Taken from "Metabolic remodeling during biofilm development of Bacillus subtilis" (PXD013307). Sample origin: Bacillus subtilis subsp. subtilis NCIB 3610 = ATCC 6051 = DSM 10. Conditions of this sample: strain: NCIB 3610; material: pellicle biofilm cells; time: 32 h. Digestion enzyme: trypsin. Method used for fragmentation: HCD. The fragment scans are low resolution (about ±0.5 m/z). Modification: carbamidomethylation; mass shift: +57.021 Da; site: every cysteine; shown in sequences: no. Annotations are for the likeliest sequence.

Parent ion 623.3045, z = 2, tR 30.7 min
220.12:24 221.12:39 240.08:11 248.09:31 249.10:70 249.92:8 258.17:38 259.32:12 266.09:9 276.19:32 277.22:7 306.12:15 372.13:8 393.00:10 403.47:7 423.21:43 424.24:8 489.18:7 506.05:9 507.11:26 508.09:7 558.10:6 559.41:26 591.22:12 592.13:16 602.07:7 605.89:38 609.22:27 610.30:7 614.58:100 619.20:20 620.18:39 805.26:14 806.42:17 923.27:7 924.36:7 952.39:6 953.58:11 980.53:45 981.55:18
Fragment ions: 276.19 = y2, 423.21 = y3, 609.22 = y4, 923.27 = y7, 980.53 = y8, 559.41 = y9^2, 266.09 = b2, 258.17 = y2-H2O, 591.22 = y4-H2O, 248.09 = b2-H2O, 249.10 = b2-NH3, 306.12 = b3-NH3, 393.00 = b4-NH3, 506.05 = b5-H2O, 507.11 = b5-NH3, 619.20 = b6-H2O, 805.26 = b7-H2O, 806.42 = b7-NH3, 952.39 = b8-H2O, 953.58 = b8-NH3, 614.58 = parent-H2O^2, 424.24 = y3 iso1, 508.09 = b5-NH3 iso1, 610.30 = y4 iso1, 981.55 = y8 iso1
Call: QHGSNIWFEK
Probability: 99%
Chemical formula: C57H80N16O16
Theoretical neutral mass: 1244.5938 Da
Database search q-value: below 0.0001
Source protein: Isoleucine--tRNA ligase (ileS, Q45477)
Protein positions: 488-497
Species: Bacillus subtilis